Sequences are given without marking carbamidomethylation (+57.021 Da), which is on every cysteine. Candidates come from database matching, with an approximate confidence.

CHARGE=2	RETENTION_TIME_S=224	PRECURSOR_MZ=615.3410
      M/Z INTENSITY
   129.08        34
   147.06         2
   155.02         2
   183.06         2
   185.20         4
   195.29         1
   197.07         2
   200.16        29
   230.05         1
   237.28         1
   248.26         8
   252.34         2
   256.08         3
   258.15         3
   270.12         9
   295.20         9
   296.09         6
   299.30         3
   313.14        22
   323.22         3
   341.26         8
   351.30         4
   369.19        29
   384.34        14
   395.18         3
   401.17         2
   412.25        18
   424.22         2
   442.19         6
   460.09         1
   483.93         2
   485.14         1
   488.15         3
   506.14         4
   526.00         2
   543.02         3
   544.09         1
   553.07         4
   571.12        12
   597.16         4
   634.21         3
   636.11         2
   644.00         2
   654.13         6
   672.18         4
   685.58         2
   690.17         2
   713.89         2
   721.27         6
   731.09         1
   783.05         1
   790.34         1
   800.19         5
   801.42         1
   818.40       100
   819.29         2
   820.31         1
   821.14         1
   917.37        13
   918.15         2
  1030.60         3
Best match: AKLVPSQEETK
Estimated confidence: near certain
Precursor mass error: +0.9 ppm
Explained intensity: 64%
Bond coverage: 8 of 10
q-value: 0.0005
Labelled peaks:
m/z 818.40: y(7)
m/z 129.08: y(1)-H2O
m/z 200.16: b(2)
m/z 313.14: b(3)
m/z 412.25: b(4)
m/z 384.34: a(4)
m/z 917.37: y(8)
m/z 295.20: b(3)-H2O
m/z 248.26: y(2)
m/z 721.27: y(6)
m/z 506.14: y(4)
m/z 1030.60: y(9)
m/z 634.21: y(5)
m/z 488.15: y(4)-H2O
m/z 395.18: b(4)-NH3
m/z 183.06: b(2)-NH3
m/z 819.29: y(7) iso1
m/z 147.06: y(1)

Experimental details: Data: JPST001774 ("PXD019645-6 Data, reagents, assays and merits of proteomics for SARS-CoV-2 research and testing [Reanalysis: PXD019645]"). Cell line lysates digested to peptides, analysed on an Orbitrap Fusion Lumos; includes stable isotope labelled and PRM assays; these runs are reprocessed search results. Digestion of the proteins employed trypsin. Spectra were acquired on Orbitrap Fusion Lumos. MS2 resolution: low (0.5 m/z tolerance).